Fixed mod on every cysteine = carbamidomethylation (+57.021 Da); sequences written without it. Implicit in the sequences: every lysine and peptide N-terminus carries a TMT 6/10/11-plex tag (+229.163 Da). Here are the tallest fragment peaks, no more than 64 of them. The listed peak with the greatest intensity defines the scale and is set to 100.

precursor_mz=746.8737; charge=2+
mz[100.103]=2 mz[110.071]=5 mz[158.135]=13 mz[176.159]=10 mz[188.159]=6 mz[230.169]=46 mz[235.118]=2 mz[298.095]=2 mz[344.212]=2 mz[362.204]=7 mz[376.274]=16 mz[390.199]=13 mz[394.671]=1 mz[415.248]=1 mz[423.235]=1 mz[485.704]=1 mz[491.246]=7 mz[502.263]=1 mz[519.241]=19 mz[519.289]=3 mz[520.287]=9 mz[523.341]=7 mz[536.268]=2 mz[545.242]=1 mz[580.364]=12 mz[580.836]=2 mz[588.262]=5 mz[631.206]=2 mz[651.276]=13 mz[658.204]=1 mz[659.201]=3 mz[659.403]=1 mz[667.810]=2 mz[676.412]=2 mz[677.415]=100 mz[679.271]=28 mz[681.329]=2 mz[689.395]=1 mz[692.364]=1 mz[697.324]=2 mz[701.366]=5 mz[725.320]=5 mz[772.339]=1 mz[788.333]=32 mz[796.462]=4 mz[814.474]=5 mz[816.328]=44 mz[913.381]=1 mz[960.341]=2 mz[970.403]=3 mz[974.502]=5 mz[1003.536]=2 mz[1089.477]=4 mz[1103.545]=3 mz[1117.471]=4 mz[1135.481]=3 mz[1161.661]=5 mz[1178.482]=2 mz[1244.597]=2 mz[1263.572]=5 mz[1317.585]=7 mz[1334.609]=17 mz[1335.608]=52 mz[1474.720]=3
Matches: {"CECHPGFK": 0.99}
PTMs: only the fixed ones | Calculated mass: 1491.7368 Da | Matched intensity: 67% | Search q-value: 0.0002 | Protein's organism: Nematostella vectensis | Measured neutral mass: 1491.733 Da
Fragment assignments: y1 376.27, y2 523.34, y3 580.36, y4 677.42, y5 814.47, y6 974.50, y7 1103.55, b1 390.20, b2 519.24, b3 679.27, b4 816.33, b5 913.38, b6 970.40, b6++ 485.70, b7 1117.47, y4-H2O 659.40, a1 362.20, a2 491.25, a3 651.28, a4 788.33, a7 1089.48, HP internal 235.12, CH internal 298.10, immonium H 110.07, cleaved tag 230.17

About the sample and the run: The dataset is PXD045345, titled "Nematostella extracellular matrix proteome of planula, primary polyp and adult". The sample originates from Nematostella vectensis. The sample: material: decellularized mesoglea (extracellular matrix). Peptides were generated by digestion with trypsin. Acquired on Q Exactive.